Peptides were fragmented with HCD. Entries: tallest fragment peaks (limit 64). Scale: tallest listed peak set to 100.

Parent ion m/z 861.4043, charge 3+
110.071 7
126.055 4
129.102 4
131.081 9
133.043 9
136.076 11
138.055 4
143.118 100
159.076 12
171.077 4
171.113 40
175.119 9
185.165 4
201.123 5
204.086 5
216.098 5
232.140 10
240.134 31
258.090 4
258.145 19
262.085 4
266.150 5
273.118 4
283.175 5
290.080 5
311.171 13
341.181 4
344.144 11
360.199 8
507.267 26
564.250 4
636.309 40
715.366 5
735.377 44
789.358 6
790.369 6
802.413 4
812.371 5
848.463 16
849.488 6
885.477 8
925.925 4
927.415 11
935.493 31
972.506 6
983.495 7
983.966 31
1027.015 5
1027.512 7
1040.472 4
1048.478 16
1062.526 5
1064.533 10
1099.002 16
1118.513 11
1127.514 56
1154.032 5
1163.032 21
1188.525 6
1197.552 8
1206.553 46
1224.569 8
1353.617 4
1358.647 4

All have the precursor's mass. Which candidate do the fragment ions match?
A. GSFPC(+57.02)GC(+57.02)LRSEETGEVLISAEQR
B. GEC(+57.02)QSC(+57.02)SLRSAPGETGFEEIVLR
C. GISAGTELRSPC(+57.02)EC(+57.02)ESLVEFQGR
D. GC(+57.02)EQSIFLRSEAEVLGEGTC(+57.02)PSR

Answer: C (GISAGTELRSPC(+57.02)EC(+57.02)ESLVEFQGR).

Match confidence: 0.99
Peak labels:
ion	m/z
int(SA-28)	131.081
imm(C(cam))	133.043
a2	143.118
int(SA)	159.076
b2	171.113
y1	175.119
int(IS)	201.123
int(SAG)	216.098
y2	232.140
b3-18	240.134
int(PC(+57.02))	258.090
b3	258.145
int(C(+57.02)E-28)	262.085
int(C(+57.02)E)	290.080
b4-18	311.171
y3	360.199
y4	507.267
y5	636.309
y6	735.377
y7	848.463
b9	885.477
y15^2+	927.415
y8	935.493
b10	972.506
y16^2+	983.966
y17^2+	1048.478
y9	1064.533
y18^2+	1099.002
y19-18^2+	1118.513
y19^2+	1127.514
y20-18^2+	1154.032
y20^2+	1163.032
y21-18^2+	1197.552
y21^2+	1206.553
y10	1224.569
y11	1353.617
b13	1358.647